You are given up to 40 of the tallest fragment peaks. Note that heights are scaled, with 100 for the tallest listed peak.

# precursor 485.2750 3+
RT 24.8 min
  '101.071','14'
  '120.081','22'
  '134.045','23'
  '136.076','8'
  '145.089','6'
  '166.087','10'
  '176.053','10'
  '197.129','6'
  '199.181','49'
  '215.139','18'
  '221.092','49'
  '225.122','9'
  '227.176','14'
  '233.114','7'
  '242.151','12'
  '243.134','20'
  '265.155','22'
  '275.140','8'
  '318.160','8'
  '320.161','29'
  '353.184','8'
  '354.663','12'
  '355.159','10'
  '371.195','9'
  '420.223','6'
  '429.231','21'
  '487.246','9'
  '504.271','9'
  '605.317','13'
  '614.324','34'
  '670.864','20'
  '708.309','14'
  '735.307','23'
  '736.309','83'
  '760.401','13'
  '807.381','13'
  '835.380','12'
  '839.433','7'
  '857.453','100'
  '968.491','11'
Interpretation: LLEIQPPKDWSK (confidence 0.90)
Monoisotopic mass: 1452.7977 Da
Neutral mass: 1452.803 Da
Annotated peaks: {"101.07": "Q immonium", "199.18": "a2", "227.18": "b2", "353.18": "internal EIQ-H2O", "371.20": "internal EIQ", "420.22": "y3", "429.23": "y7²⁺", "605.32": "y10-H2O²⁺", "614.32": "y10²⁺", "670.86": "y11²⁺", "760.40": "y6", "857.45": "y7", "968.49": "y8-NH3"}

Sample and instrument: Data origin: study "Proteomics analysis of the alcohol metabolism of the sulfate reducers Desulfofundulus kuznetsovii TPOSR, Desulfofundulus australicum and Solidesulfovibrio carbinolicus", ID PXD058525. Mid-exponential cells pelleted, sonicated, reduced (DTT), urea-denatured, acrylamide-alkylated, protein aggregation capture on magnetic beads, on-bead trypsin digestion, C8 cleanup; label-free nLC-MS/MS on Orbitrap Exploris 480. Recorded for this sample: organism: Desulfofundulus kuznetsovii; strain: TPOSR; material: cells; genotype: wild type; treatment: electron donor: butanol; dose: 5 mM; medium: sulfate basal medium with cobalt and vitamin B12; time: mid-exponential phase; setting: 55 °C. The enzyme used for digestion was trypsin. Instrument = Orbitrap Exploris 480; fragmentation = HCD.